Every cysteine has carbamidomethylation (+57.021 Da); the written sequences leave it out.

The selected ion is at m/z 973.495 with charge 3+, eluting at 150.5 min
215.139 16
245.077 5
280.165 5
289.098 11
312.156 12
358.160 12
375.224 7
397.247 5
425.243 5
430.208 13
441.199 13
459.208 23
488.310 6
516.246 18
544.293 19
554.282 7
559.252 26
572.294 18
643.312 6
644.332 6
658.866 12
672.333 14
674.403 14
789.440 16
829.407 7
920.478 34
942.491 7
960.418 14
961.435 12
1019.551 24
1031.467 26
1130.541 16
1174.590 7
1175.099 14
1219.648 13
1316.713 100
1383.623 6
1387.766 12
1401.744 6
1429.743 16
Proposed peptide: TLEDLPGFQELCQAPSLVMDSVIVEK [very strong]
Mods: only the fixed ones; Explained intensity: 72%; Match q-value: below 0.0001; Organism: Mus musculus; Residues the ladder does not order: T1-L2, E3-D4, P6-E10, L11-Q13, S16-L17, S21-V22, V24-K26
Annotated peaks: 215.139 (b2), 245.077 (internal-ED), 289.098 (internal-CQ), 358.160 (internal-LED), 375.224 (y3), 397.247 (internal-PSLV), 430.208 (internal-PGFQ), 441.199 (b4-H2O), 459.208 (b4), 488.310 (y4), 554.282 (b5-H2O), 559.252 (internal-PGFQE), 572.294 (b5), 643.312 (internal-PSLVMD), 658.866 (y12++), 672.333 (internal-PGFQEL), 674.403 (y6), 789.440 (y7), 829.407 (y15-H2O++), 920.478 (y8), 1019.551 (y9), 1130.541 (b10), 1219.648 (y11), 1316.713 (y12), 1387.766 (y13)

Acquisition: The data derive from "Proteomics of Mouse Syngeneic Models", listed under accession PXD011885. The sample is from Mus musculus. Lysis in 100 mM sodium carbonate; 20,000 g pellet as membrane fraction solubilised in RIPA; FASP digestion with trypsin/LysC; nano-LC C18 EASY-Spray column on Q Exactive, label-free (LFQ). The sample: strain: EL4; tumor type: T cell lymphoma; extract: membrane-enriched fraction. The protease here was trypsin. How were the spectra acquired? On Q Exactive, using HCD.